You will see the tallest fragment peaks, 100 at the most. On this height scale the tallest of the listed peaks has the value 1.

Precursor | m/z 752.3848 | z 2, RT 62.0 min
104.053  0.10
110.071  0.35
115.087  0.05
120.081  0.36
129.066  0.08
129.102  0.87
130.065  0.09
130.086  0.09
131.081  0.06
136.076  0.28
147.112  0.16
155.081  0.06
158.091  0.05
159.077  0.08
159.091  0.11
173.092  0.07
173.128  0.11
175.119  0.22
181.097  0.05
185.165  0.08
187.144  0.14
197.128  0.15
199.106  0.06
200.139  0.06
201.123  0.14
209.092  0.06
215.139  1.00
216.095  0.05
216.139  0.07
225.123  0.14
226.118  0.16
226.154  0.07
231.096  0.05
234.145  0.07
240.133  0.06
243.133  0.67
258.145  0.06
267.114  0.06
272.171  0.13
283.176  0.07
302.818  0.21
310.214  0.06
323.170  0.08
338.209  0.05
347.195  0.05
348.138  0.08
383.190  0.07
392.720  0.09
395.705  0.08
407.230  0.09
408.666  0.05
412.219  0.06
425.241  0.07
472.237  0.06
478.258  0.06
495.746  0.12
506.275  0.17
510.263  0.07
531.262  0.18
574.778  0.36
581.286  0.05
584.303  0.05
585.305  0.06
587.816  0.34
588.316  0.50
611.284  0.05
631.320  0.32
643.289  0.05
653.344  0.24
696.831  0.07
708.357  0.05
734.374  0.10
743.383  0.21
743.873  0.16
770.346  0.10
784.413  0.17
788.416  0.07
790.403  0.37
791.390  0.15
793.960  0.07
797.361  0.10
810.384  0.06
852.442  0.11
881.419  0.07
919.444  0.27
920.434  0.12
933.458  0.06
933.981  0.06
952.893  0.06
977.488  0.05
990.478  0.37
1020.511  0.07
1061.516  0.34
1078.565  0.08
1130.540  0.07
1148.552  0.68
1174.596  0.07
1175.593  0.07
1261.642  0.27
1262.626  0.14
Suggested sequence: EILSAAEHFSMIR 50%; else EIISAAEHFSMIR 50%
The I/L forms fit the peaks equally well.
Measured neutral mass: 1502.755 Da
What each peak is (best match): {"104.05": "M immonium", "110.07": "H immonium", "120.08": "F immonium", "131.08": "int SA-CO", "158.09": "y1-NH3", "159.08": "int SA", "173.13": "int LS-CO", "175.12": "y1", "201.12": "int LS", "215.14": "a2", "225.12": "b2-H2O", "243.13": "b2", "338.21": "b3-H2O", "395.71": "y6^2", "425.24": "b4-H2O", "495.75": "y8^2", "506.28": "y4", "531.26": "y9^2", "574.78": "y10^2", "631.32": "y11^2", "653.34": "y5", "743.38": "precursor-H2O^2", "743.87": "precursor-NH3^2", "790.40": "y6", "919.44": "y7", "990.48": "y8", "1061.52": "y9", "1130.54": "y10-H2O", "1148.55": "y10", "1261.64": "y11"}

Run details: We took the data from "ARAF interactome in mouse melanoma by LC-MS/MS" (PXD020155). Species: Mus musculus. Sample details: strain: NRAS-mutated mouse melanoma cells; material: cultured melanoma cells; medium: HAM F-12 with 10% fetal bovine serum; extract: anti-ARAF immunoprecipitation, on-bead tryptic digest. The digest was prepared with trypsin. Instrument: Q Exactive HF-X, HCD.